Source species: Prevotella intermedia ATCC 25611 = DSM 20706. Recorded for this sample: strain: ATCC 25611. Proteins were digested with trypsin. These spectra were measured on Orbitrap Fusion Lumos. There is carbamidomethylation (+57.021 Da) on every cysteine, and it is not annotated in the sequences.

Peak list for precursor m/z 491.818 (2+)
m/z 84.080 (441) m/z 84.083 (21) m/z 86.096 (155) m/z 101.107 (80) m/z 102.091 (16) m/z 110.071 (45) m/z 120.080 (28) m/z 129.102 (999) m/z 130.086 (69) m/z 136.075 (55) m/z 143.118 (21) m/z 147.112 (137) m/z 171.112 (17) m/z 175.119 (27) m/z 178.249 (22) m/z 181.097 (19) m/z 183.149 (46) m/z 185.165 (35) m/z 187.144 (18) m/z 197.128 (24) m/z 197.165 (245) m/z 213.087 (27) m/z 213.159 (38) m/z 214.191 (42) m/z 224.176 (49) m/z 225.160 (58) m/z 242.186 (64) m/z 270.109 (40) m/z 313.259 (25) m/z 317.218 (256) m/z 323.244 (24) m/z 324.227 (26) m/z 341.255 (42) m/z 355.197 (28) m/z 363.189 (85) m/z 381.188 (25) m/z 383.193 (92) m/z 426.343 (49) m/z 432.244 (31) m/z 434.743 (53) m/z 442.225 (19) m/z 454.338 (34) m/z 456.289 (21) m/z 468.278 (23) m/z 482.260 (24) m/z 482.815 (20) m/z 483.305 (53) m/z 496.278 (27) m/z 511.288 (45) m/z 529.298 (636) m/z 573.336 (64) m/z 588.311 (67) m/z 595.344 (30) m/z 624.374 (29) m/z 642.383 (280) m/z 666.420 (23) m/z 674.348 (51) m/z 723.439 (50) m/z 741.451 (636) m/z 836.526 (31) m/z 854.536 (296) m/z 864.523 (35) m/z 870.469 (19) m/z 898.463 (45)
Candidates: {"KIVLPDGLK": "99%"}
Modified residues: none | Elemental formula: C46H83N11O12 | Monoisotopic mass: 981.6223 Da | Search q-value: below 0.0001 | Measured neutral mass: 981.621 Da
Ion assignments: y1 at 147.112; y3 at 317.218; y4 at 432.244; y5 at 529.298; y6 at 642.383; y7 at 741.451; y8 at 854.536; b2 at 242.186; b3 at 341.255; b4 at 454.338; b6 at 666.420; b7 at 723.439; b8 at 836.526; y1-H2O at 129.102; y1-NH3 at 130.086; y5-H2O at 511.288; y6-H2O at 624.374; b2-H2O at 224.176; b2-NH3 at 225.160; b3-H2O at 323.244; b3-NH3 at 324.227; a1 at 101.107; a2 at 214.191; a3 at 313.259; a4 at 426.343; parent-H2O++ at 482.815; parent-NH3++ at 483.305; int GL-CO at 143.118; int GL at 171.112; int IV-CO at 185.165; int PD at 213.087; int IV at 213.159; int PDG at 270.109; int LPDG at 383.193; immonium K-NH3 at 84.080; immonium L/I at 86.096